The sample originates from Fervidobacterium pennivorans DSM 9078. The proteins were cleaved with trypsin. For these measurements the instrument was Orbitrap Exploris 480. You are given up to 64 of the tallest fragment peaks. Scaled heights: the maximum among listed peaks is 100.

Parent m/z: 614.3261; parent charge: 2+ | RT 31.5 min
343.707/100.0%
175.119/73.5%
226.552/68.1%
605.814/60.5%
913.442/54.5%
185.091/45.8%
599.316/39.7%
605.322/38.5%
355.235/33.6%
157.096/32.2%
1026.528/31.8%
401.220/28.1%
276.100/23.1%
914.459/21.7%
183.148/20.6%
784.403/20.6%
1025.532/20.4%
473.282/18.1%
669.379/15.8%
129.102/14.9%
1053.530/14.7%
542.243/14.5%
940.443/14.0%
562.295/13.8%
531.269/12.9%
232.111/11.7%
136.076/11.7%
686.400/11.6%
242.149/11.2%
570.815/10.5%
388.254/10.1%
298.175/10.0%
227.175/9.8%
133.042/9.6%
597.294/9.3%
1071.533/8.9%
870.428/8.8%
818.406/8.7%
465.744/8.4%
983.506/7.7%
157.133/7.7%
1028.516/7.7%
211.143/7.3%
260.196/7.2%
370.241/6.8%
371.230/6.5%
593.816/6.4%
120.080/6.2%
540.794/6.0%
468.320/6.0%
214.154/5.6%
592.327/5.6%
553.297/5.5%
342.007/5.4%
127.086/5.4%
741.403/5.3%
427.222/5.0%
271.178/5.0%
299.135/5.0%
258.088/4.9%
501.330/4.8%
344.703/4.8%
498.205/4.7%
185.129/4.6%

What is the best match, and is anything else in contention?
SPIEDGRGQIR (99%)

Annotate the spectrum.
* 157.096 = a2
* 175.119 = y1
* 183.148 = PI-CO internal
* 185.091 = b2
* 211.143 = PI internal
* 214.154 = QI-CO internal
* 242.149 = QI internal
* 271.178 = y2-NH3
* 298.175 = b3
* 343.707 = y6^2
* 401.220 = y7^2
* 427.222 = b4
* 465.744 = y8^2
* 473.282 = y4
* 542.243 = b5
* 562.295 = y10-NH3^2
* 570.815 = y10^2
* 605.322 = parent-H2O^2
* 605.814 = parent-NH3^2
* 669.379 = y6-NH3
* 686.400 = y6
* 784.403 = y7-NH3
* 913.442 = y8-NH3
* 940.443 = b9
* 1025.532 = y9-H2O
* 1026.528 = y9-NH3
* 1053.530 = b10

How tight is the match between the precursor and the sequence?
The mass error is +0.7 ppm, as the calculated m/z is 614.3257.